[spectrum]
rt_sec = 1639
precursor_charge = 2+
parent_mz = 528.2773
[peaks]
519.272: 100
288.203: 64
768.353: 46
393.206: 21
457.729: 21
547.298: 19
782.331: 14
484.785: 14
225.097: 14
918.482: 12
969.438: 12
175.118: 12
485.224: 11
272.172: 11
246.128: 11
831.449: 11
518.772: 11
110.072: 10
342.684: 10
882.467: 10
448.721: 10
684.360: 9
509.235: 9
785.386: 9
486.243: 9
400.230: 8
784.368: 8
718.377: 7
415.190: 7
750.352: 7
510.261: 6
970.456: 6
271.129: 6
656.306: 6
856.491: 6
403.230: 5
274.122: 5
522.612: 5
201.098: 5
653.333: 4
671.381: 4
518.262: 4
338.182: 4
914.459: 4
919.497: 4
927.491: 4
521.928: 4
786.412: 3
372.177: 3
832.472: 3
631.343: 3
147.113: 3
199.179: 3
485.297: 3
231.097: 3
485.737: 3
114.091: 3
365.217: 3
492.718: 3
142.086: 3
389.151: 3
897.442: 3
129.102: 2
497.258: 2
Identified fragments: 110.072 (imm H) | 175.118 (y1+) | 225.097 (b2+) | 288.203 (y2+) | 338.182 (b3+) | 403.230 (y3+) | 518.262 (y4+) | 519.272 (prec-H2O++) | 631.343 (y5+) | 653.333 (b6+) | 718.377 (y6+) | 750.352 (b7-H2O+) | 768.353 (b7+) | 831.449 (y7+) | 918.482 (y8+)
Likeliest peptide: HSLSLDDIR (99%)
Elemental formula: C44H74N14O16
Theoretical neutral mass: 1054.5407 Da
Precursor error: -0.6 ppm
Matched intensity: 47%
Backbone bonds with an ion: 8 of 8
Order not fixed by the main ion series: none

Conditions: Experimental condition: run type: standard. Fragmentation = HCD. The sample consists of synthetic peptides.